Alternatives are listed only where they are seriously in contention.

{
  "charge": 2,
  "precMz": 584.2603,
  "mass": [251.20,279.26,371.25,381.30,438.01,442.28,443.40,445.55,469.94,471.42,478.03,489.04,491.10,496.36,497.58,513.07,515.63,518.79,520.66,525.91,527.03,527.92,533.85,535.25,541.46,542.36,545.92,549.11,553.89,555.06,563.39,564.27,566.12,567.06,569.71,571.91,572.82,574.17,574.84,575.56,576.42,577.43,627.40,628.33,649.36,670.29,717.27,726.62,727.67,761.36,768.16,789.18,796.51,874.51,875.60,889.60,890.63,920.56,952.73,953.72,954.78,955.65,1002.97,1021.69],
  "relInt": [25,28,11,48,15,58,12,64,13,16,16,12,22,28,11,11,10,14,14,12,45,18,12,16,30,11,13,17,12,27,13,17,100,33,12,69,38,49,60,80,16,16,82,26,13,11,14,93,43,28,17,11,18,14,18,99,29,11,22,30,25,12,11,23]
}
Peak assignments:
y3 +PHK	381.30
y4 +D	496.36
y5 +M	627.40
y6 +V	726.62
y7 +Y	889.60
y7++	445.55
y8++ +Y	527.03
b2 +DY	279.26
b3 +Y	442.28
b4 +V	541.46
a2	251.20
prec-H2O++	575.56
b3 isotope	443.40
b4 isotope	542.36
y5 isotope	628.33
y6 isotope	727.67
y7 isotope	890.63
Assignment: DYYVMDPHK, 99%
PTMs: none | Share of listed intensity explained: 45% | Backbone bonds with an ion: 6 of 8 | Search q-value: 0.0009 | Observed mass: 1166.506 Da

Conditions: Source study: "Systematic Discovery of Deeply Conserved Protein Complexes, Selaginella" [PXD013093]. Origin (species): Selaginella moellendorffii. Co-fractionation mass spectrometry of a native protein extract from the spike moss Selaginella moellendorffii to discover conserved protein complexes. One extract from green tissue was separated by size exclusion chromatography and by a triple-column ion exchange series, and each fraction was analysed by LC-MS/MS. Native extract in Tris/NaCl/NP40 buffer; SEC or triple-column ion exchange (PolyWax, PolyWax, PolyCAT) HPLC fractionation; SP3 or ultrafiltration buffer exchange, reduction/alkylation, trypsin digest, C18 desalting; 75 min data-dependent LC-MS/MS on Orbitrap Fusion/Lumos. Recorded for this sample: run type: fraction series; material: green tissue; extract: native protein extract, size exclusion chromatography; fraction: SEC fraction 03. For digestion, trypsin was used. Instrument of acquisition: Orbitrap Fusion Lumos. Fragment masses are of low resolution, good to about 0.5 m/z.